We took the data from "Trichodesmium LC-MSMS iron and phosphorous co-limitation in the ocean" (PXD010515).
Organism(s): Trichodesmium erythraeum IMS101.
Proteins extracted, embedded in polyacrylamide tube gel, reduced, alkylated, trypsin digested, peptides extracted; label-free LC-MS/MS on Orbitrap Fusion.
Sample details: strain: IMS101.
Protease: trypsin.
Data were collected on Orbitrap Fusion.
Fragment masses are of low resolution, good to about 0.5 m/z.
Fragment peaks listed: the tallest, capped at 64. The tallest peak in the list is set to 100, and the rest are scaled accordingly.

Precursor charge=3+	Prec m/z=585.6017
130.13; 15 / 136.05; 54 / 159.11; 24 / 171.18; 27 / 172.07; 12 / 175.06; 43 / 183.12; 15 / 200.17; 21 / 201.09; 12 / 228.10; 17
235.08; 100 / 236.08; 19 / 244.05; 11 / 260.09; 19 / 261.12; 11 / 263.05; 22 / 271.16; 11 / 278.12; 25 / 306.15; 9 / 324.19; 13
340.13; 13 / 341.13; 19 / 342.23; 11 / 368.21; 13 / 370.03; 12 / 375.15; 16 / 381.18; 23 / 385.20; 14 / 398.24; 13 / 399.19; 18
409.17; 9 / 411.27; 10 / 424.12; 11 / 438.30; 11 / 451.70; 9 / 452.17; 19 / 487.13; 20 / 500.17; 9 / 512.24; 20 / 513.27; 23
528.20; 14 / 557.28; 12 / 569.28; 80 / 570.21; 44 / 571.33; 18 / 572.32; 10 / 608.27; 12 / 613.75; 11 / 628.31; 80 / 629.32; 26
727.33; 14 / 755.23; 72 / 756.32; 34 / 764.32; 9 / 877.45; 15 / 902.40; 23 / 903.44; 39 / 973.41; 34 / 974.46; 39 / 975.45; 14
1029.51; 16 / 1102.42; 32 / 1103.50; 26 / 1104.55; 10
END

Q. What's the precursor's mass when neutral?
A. 1753.783 Da, calculated as (m/z − 1.00728) × 3.

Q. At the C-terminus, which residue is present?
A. Arginine, i.e. R.

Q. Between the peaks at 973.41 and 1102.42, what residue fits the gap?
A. Observed 129.01, residue mass 129.04, matched to glutamate (E).

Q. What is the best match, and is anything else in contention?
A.
1. DFYNLEAFWGHAER (very high)

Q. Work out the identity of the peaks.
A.
immonium Y: 136.05
immonium W: 159.11
y1+: 175.06
a2+: 235.08
b2+: 263.05
y3+: 375.15
y7++: 452.17
y8++: 487.13
y4+: 512.24
y5+: 569.28
y10++: 608.27
y6+: 755.23
y6+ iso1: 756.32
b6-H2O+: 764.32
y7+: 902.40
y8+: 973.41
y9+: 1102.42
y9+ iso1: 1103.50

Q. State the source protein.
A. Ribosomal silencing factor RsfS (rsfS, Q10VW4), residues 118 to 131.

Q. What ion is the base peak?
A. At m/z 235.08 the ion is a2+, which denotes the first 2 residues (DF), charge 1+, minus CO.

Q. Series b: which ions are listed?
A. b2.